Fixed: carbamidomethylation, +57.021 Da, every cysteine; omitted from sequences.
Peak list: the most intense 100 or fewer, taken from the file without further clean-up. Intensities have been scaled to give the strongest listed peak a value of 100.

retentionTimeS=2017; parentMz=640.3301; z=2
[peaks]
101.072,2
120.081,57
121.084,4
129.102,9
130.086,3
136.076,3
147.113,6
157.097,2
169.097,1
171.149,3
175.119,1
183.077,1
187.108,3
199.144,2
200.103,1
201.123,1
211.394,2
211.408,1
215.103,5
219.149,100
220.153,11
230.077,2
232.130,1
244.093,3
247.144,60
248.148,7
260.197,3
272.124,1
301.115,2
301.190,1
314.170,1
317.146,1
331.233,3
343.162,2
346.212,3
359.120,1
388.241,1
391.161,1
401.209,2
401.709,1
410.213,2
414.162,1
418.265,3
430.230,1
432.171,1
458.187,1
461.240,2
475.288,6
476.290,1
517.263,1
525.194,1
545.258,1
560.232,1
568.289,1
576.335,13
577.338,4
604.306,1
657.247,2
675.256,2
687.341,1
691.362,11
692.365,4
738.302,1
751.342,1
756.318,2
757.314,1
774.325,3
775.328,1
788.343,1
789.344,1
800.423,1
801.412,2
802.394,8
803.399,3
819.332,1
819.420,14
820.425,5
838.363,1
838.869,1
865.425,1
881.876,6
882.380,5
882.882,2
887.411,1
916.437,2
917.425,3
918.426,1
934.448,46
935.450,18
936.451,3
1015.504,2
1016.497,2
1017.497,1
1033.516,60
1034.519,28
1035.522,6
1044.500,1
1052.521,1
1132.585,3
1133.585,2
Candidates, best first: {"FVVDQDTGSAIK": 0.99}
Monoisotopic mass: 1278.6456 Da | Error: +0.1 ppm | Bonds covered: 11 of 11 | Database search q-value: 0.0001 | Protein: peptidoglycan lytic exotransglycosylase (mltA, Q55666) | Taxon: Synechocystis sp. | Order not fixed by the main ion series: none
Peak identities: 101.072 -> imm(Q), 120.081 -> imm(F), 121.084 -> imm(F) 13C, 129.102 -> y(1)-H2O, 130.086 -> y(1)-NH3, 147.113 -> y(1), 171.149 -> internal-VV-CO, 187.108 -> internal-VD-CO, 199.144 -> internal-VV, 215.103 -> internal-VD, 219.149 -> a(2), 220.153 -> a(2) 13C, 244.093 -> internal-DQ, 247.144 -> b(2), 248.148 -> b(2) 13C, 260.197 -> y(2), 314.170 -> internal-VVD, 317.146 -> internal-TGSA, 331.233 -> y(3), 343.162 -> internal-VDQ, 346.212 -> b(3), 359.120 -> internal-DQD, 401.209 -> y(8)-H2O^2, 401.709 -> y(8)-H2O^2 13C, 410.213 -> y(8)^2, 418.265 -> y(4), 458.187 -> internal-VDQD, 461.240 -> b(4), 475.288 -> y(5), 476.290 -> y(5) 13C, 517.263 -> y(10)^2, 576.335 -> y(6), 577.338 -> y(6) 13C, 691.362 -> y(7), 692.365 -> y(7) 13C, 788.343 -> b(7)-NH3, 789.344 -> b(7)-NH3 13C, 801.412 -> y(8)-H2O, 802.394 -> y(8)-NH3, 803.399 -> y(8)-NH3 13C, 819.420 -> y(8), 820.425 -> y(8) 13C, 916.437 -> y(9)-H2O, 917.425 -> y(9)-NH3, 918.426 -> y(9)-NH3 13C, 934.448 -> y(9), 935.450 -> y(9) 13C, 936.451 -> y(9) 13C2, 1015.504 -> y(10)-H2O, 1033.516 -> y(10), 1034.519 -> y(10) 13C, 1035.522 -> y(10) 13C2, 1132.585 -> y(11), 1133.585 -> y(11) 13C

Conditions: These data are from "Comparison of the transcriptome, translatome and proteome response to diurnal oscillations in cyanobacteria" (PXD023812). The sample analysed here came from Synechocystis sp. PCC 6803 substr. GT-I. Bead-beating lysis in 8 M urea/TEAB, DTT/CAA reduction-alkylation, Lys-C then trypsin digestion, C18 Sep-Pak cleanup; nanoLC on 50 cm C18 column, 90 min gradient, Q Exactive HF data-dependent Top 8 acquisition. The sample: strain: PCC 6803 substrain GT-I; material: cells; medium: BG-11; setting: turbidostat photobioreactor, artificial day-night light regime, 7% CO2. Protein digestion was performed with trypsin. Instrument: Q Exactive HF, HCD.